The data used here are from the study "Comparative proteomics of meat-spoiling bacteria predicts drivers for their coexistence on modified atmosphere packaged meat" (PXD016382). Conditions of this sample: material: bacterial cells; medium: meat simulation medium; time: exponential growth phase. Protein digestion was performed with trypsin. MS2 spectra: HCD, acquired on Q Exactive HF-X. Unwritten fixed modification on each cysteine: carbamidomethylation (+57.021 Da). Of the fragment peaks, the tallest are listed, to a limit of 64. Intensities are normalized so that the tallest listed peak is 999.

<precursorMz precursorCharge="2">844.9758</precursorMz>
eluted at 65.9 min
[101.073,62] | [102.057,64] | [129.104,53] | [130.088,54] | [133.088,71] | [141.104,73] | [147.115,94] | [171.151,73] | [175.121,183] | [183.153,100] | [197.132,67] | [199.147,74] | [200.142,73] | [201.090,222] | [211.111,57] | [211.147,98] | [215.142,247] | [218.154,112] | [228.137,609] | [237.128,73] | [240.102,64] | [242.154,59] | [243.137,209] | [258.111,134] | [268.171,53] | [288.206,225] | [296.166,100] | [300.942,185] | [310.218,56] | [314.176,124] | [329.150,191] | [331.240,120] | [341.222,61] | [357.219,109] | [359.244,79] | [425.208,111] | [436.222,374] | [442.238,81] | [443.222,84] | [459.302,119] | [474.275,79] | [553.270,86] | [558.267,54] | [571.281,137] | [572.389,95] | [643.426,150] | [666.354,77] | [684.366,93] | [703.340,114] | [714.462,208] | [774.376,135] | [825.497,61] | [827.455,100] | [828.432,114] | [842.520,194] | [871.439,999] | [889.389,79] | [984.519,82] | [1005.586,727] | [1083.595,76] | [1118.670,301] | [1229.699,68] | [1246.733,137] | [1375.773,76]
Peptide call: ELAEQIYQAALQLAK
P(correct): 99%
Mods: none
Precursor error: +13.4 ppm
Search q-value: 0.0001
Protein match: DEAD-box ATP-dependent RNA helicase CshB (cshB, A0A2R8A1F1)
Position in protein: 82-96
Protein's organism: Carnobacterium divergens
Measured neutral mass: 1687.937 Da
Order not fixed by the main ion series: E1-L2
Labelled peaks: 101.073 -> immonium Q, 102.057 -> a(1), 129.104 -> y(1)-H2O, 130.088 -> y(1)-NH3, 147.115 -> y(1), 200.142 -> y(2)-H2O, 215.142 -> a(2), 218.154 -> y(2), 243.137 -> b(2), 296.166 -> b(3)-H2O, 314.176 -> b(3), 329.150 -> internal AEQ, 331.240 -> y(3), 425.208 -> b(4)-H2O, 442.238 -> internal LAEQ, 443.222 -> b(4), 459.302 -> y(4), 553.270 -> b(5)-H2O, 571.281 -> b(5), 572.389 -> y(5), 643.426 -> y(6), 666.354 -> b(6)-H2O, 684.366 -> b(6), 714.462 -> y(7), 825.497 -> y(8)-NH3, 842.520 -> y(8), 1005.586 -> y(9), 1118.670 -> y(10), 1229.699 -> y(11)-NH3, 1246.733 -> y(11), 1375.773 -> y(12)